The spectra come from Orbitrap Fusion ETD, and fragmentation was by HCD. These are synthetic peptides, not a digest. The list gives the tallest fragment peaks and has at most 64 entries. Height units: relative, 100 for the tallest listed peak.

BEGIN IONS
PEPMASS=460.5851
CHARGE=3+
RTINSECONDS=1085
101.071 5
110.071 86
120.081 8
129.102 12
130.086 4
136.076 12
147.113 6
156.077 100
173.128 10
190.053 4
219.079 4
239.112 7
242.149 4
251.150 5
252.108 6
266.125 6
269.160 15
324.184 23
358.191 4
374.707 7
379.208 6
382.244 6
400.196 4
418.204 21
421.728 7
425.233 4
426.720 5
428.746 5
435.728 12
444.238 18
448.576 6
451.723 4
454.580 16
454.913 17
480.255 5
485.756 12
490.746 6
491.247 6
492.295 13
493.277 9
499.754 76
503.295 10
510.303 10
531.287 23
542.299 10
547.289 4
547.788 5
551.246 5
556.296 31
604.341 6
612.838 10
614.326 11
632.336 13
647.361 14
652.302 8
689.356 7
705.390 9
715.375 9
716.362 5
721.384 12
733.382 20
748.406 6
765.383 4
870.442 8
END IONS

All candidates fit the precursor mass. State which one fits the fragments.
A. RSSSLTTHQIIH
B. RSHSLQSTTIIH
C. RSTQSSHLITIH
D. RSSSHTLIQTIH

Candidate A. The counts of b and y ions that match are 18 for A, 7 for B, 5 for C and 5 for D.

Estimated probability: 99%
Marked peaks: 156.077: y1, 110.071: imm(H), 499.754: b9++, 556.296: b10++, 531.287: b5, 324.184: y5++, 418.204: b4, 733.382: b7, 454.913: p-NH3+++, 454.580: p-H2O+++, 269.160: y2, 647.361: y5, 492.295: y4-H2O, 632.336: b6, 435.728: b8++, 614.326: b6-H2O, 510.303: y4, 612.838: b11++, 503.295: a5, 715.375: b7-H2O, 493.277: y4-NH3, 705.390: a7, 870.442: b8, 374.707: y6++, 239.112: TH internal, 382.244: y3, 604.341: a6, 748.406: y6, 491.247: b9-H2O++ isotope, 379.208: HQI internal, 266.125: HQ internal, 490.746: b9-H2O++, 426.720: b8-H2O++, 101.071: imm(Q), 716.362: b7-NH3, 251.150: y2-H2O, 480.255: THQI internal, 547.788: b10-NH3++, 242.149: QI internal, 400.196: b4-H2O, 358.191: b7-H2O++, 547.289: b10-H2O++, 425.233: y7++